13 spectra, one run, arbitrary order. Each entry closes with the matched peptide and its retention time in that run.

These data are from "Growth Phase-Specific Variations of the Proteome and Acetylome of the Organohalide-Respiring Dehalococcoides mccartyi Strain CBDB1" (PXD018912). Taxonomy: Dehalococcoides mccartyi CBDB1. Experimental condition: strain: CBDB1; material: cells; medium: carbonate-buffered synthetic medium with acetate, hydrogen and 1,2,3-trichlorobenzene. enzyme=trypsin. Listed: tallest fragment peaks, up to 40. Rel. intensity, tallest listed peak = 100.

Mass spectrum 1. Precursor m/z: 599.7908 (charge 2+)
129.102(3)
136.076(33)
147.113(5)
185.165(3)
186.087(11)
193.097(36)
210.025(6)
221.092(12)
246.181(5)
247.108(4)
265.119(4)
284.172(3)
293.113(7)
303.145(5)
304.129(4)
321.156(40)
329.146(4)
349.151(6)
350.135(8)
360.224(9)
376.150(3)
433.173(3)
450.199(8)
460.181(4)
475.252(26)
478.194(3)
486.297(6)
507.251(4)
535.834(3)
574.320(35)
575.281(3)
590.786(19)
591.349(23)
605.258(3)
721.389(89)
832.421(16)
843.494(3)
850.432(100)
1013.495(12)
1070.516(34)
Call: GAGYEFVDNVK (confidence 0.99)
Peak annotations: y1 = 147.11, y2 = 246.18, y3 = 360.22, y4 = 475.25, y5 = 574.32, y6 = 721.39, y7 = 850.43, y8 = 1013.50, y8^2 = 507.25, y9 = 1070.52, b3 = 186.09, b4 = 349.15, b5 = 478.19, y1-H2O = 129.10, y7-H2O = 832.42, b5-H2O = 460.18, a4 = 321.16, a5 = 450.20, precursor-H2O^2 = 590.79, internal GY-CO = 193.10, internal GY = 221.09, internal YE-CO = 265.12, internal YE = 293.11, internal VDN = 329.15, internal GYE = 350.14, Imm-Y = 136.08
RT: 50.4 min

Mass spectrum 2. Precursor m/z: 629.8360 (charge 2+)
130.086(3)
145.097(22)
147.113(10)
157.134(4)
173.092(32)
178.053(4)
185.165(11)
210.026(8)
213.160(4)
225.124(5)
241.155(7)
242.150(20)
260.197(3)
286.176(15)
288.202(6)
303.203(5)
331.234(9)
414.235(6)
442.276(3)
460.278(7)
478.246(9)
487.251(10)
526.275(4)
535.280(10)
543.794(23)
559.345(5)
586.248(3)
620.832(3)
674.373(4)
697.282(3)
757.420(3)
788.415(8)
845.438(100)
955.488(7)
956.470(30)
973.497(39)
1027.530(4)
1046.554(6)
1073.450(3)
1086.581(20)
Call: TALQGNDVEAIK (confidence 0.99)
Peak annotations: y1 = 147.11, y2 = 260.20, y3 = 331.23, y4 = 460.28, y5 = 559.35, y6 = 674.37, y7 = 788.42, y8 = 845.44, y9 = 973.50, y9^2 = 487.25, y10 = 1086.58, y10^2 = 543.79, b2 = 173.09, b3 = 286.18, b4 = 414.24, y1-NH3 = 130.09, y9-H2O = 955.49, y9-NH3 = 956.47, y9-H2O^2 = 478.25, y10-NH3^2 = 535.28, a2 = 145.10, precursor-H2O^2 = 620.83, internal LQ = 242.15
RT: 38.6 min

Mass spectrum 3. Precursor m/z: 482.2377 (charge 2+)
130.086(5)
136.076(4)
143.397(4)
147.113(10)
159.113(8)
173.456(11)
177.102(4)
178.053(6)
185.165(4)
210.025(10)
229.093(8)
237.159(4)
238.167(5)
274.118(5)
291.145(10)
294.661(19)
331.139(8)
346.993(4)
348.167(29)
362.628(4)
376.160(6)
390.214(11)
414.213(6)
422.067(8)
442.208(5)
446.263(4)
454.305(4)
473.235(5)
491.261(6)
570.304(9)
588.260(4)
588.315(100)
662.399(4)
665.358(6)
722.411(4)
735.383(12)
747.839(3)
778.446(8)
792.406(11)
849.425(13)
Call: GGGGFPTGWK (confidence 0.99)
Peak annotations: y1 = 147.11, y3 = 390.21, y4 = 491.26, y5 = 588.32, y5^2 = 294.66, y6 = 735.38, y7 = 792.41, y8 = 849.43, b4 = 229.09, b5 = 376.16, y1-NH3 = 130.09, y5-H2O = 570.30, a5 = 348.17, precursor-H2O^2 = 473.24, internal PTGW = 442.21
RT: 48.3 min

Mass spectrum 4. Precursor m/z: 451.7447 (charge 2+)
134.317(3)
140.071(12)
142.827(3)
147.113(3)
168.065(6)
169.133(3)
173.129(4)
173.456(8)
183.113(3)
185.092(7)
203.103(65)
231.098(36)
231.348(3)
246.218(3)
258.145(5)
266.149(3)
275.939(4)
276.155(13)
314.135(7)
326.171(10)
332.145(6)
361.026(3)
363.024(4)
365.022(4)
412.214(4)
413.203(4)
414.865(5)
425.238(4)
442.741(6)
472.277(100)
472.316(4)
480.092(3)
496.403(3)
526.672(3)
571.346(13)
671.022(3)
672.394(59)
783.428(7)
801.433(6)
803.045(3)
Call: TETVPVEK (confidence 0.99)
Peak annotations: y1 = 147.11, y2 = 276.16, y4 = 472.28, y5 = 571.35, y6 = 672.39, y7 = 801.43, b2 = 231.10, b3 = 332.15, y2-H2O = 258.15, y7-H2O = 783.43, b3-H2O = 314.14, b4-H2O = 413.20, a2 = 203.10, precursor-H2O^2 = 442.74, internal PVE = 326.17, internal VPVE = 425.24
RT: 19.3 min

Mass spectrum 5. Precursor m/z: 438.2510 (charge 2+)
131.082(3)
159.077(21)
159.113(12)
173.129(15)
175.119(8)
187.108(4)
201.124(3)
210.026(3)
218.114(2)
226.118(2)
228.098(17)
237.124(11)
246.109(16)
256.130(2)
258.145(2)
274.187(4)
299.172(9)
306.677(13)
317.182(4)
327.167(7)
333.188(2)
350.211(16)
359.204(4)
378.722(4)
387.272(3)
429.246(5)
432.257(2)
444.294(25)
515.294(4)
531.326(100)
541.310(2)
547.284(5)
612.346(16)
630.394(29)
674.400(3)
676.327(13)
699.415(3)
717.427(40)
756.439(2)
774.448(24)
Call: TGSVSGLVR (confidence 0.99)
Peak annotations: y1 = 175.12, y2 = 274.19, y3 = 387.27, y4 = 444.29, y5 = 531.33, y6 = 630.39, y7 = 717.43, y8 = 774.45, b2 = 159.08, b3 = 246.11, y7-H2O = 699.42, y7-H2O^2 = 350.21, y8-H2O = 756.44, y8-H2O^2 = 378.72, b3-H2O = 228.10, b4-H2O = 327.17, a2 = 131.08, a3 = 218.11, precursor-H2O^2 = 429.25, internal SV-CO = 159.11, internal SV = 187.11, internal SGL = 258.15
RT: 29.2 min

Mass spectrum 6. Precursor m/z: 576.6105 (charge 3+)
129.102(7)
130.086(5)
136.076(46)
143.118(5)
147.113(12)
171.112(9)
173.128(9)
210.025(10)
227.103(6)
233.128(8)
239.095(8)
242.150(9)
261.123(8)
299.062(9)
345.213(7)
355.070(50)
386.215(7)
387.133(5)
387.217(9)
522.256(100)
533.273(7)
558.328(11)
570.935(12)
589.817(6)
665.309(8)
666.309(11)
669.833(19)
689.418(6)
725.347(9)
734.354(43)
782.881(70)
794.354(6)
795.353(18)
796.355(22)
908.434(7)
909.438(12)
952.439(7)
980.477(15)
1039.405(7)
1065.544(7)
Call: YPEC[Carbamidomethyl]ISSSDKEVSVK (confidence 0.99)
Peak annotations: y1 = 147.11, y6 = 689.42, y6^2 = 345.21, y10 = 1065.54, y10^2 = 533.27, y11^2 = 589.82, y12^2 = 669.83, y13^2 = 734.35, y14^2 = 782.88, y14^3 = 522.26, b2 = 261.12, b9 = 1039.41, y1-H2O = 129.10, y1-NH3 = 130.09, y13-H2O^2 = 725.35, a2 = 233.13, precursor-NH3^3 = 570.94, internal PE = 227.10, internal PEC[Carbamidomethyl] = 387.13, Imm-Y = 136.08
RT: 37.5 min

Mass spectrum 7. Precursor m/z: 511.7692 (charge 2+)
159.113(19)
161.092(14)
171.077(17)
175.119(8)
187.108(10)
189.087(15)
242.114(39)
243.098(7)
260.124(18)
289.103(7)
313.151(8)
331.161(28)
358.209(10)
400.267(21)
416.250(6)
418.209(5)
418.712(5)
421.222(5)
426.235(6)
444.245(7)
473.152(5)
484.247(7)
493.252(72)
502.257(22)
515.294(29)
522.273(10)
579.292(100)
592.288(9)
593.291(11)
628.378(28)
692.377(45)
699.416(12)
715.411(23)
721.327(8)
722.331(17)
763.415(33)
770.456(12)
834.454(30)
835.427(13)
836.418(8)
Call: TSAALGTVM[Oxidation]R (confidence 0.99)
Peak annotations: y1 = 175.12, y3 = 421.22, y4 = 522.27, y5 = 579.29, y6 = 692.38, y7 = 763.42, y8 = 834.45, b2 = 189.09, b3 = 260.12, b4 = 331.16, b5 = 444.25, y5-CH4SO = 515.29, y6-CH4SO = 628.38, y7-CH4SO = 699.42, y8-CH4SO = 770.46, b2-H2O = 171.08, b3-H2O = 242.11, b4-H2O = 313.15, b5-H2O = 426.24, a2 = 161.09, a5 = 416.25
RT: 24.9 min

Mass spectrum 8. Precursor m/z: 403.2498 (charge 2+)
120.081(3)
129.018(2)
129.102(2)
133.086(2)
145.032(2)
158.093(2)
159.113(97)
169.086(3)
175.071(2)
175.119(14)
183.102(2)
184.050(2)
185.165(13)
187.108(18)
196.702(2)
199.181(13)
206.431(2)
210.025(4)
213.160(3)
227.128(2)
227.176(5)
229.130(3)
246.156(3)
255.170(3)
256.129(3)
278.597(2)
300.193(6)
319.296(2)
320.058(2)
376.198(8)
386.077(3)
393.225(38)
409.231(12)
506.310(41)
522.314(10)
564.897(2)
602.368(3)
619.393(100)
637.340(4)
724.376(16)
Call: SVLIFAR (confidence 0.99)
Peak annotations: y1 = 175.12, y2 = 246.16, y3 = 393.23, y4 = 506.31, y5 = 619.39, b2 = 187.11, b3 = 300.19, y1-NH3 = 158.09, y2-NH3 = 229.13, y3-NH3 = 376.20, y5-NH3 = 602.37, a2 = 159.11, internal VL-CO = 185.17, internal LI-CO = 199.18, internal VL = 213.16, internal LI = 227.18, Imm-F = 120.08
RT: 57.3 min

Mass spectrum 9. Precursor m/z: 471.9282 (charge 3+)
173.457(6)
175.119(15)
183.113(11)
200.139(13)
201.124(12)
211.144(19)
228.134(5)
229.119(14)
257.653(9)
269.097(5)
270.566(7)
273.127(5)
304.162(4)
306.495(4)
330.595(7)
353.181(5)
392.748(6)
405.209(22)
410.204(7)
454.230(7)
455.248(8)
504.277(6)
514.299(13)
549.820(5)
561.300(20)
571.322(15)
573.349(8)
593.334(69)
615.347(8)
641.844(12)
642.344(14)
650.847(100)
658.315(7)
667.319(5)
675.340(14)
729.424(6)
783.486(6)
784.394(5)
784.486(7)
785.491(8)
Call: LDSVRLDTPLER (confidence 0.99)
Peak annotations: y1 = 175.12, y2 = 304.16, y4 = 514.30, y4^2 = 257.65, y5 = 615.35, y9^2 = 549.82, y10^2 = 593.33, y11^2 = 650.85, b2 = 229.12, b5 = 571.32, y11-H2O^2 = 641.84, a2 = 201.12, internal PL = 211.14, y11-H2O^2 13C = 642.34
RT: 53.4 min

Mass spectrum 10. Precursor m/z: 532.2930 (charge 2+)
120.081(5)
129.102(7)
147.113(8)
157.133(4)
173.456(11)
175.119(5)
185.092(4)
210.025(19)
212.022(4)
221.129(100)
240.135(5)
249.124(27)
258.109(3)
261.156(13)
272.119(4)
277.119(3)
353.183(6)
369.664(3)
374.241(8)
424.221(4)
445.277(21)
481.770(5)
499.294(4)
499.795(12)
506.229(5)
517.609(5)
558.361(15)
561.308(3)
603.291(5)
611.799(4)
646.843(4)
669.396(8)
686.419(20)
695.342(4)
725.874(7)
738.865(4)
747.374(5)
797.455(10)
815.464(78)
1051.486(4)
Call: TFEQIALNK (confidence 0.99)
Peak annotations: y1 = 147.11, y2 = 261.16, y3 = 374.24, y4 = 445.28, y5 = 558.36, y6 = 686.42, y7 = 815.46, y8^2 = 481.77, b2 = 249.12, b4 = 506.23, y1-H2O = 129.10, y6-NH3 = 669.40, y7-H2O = 797.46, a2 = 221.13, internal EQ = 258.11, internal FE = 277.12, Imm-F = 120.08
RT: 48.5 min

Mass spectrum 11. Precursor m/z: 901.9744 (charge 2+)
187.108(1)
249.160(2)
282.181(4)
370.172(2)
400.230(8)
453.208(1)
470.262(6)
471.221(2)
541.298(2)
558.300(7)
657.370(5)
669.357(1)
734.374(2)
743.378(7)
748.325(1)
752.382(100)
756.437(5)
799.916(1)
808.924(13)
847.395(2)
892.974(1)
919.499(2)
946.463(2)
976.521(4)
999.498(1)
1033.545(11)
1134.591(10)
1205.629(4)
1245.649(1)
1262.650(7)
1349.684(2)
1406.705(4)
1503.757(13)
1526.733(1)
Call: VSLPGSGATGGYVVSAPGAR (confidence 0.99)
Peak annotations: y4 = 400.23, y6 = 558.30, y7 = 657.37, y8 = 756.44, y9 = 919.50, y10 = 976.52, y11 = 1033.55, y12 = 1134.59, y13 = 1205.63, y14 = 1262.65, y15 = 1349.68, y16 = 1406.71, y17 = 1503.76, y17^2 = 752.38, y18^2 = 808.92, b2 = 187.11, b6 = 541.30, b8 = 669.36, b14 = 1245.65, y17-H2O^2 = 743.38, y18-H2O^2 = 799.92, b3-H2O = 282.18, precursor-H2O^2 = 892.97, internal PGSGA = 370.17, internal PGSGAT = 471.22
RT: 63.6 min

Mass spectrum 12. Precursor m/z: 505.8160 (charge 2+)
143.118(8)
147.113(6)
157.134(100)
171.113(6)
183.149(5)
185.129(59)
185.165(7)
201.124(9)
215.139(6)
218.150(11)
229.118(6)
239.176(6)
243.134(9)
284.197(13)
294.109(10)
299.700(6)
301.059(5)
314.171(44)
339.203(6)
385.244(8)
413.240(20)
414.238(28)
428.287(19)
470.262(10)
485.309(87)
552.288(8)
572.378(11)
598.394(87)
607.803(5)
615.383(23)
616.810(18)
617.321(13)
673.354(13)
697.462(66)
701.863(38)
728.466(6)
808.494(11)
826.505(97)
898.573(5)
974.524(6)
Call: ALEVIGPIAK (confidence 0.99)
Peak annotations: y1 = 147.11, y2 = 218.15, y4 = 428.29, y5 = 485.31, y6 = 598.39, y6^2 = 299.70, y7 = 697.46, y8 = 826.51, b2 = 185.13, b3 = 314.17, b4 = 413.24, y2-NH3 = 201.12, y8-H2O = 808.49, a2 = 157.13, a4 = 385.24, internal IG-CO = 143.12, internal IG = 171.11, internal LE-CO = 215.14, internal EV = 229.12, internal LE = 243.13, internal GPIA = 339.20
RT: 56.7 min

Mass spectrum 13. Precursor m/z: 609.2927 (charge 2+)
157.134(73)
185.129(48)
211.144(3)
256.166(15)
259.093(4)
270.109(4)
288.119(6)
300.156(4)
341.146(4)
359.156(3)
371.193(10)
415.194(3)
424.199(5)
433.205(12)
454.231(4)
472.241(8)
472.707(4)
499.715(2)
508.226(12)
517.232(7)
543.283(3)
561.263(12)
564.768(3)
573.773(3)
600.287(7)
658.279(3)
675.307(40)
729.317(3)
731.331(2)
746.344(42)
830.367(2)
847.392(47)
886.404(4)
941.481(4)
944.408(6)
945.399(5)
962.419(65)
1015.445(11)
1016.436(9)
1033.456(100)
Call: ALADTANQREE (confidence 0.99)
Peak annotations: y3 = 433.21, y4 = 561.26, y5 = 675.31, y6 = 746.34, y7 = 847.39, y7^2 = 424.20, y8 = 962.42, y9 = 1033.46, y9^2 = 517.23, y10^2 = 573.77, b2 = 185.13, b3 = 256.17, b4 = 371.19, b5 = 472.24, b6 = 543.28, b9 = 941.48, y2-H2O = 259.09, y3-H2O = 415.19, y5-NH3 = 658.28, y6-NH3 = 729.32, y7-NH3 = 830.37, y8-H2O = 944.41, y8-NH3 = 945.40, y8-H2O^2 = 472.71, y9-H2O = 1015.45, y9-NH3 = 1016.44, y9-H2O^2 = 508.23, y10-H2O^2 = 564.77, b5-H2O = 454.23, a2 = 157.13, precursor-H2O^2 = 600.29, internal ADT-H2O = 270.11, internal ADT = 288.12, internal LAD = 300.16, internal ADTA = 359.16
RT: 19.9 min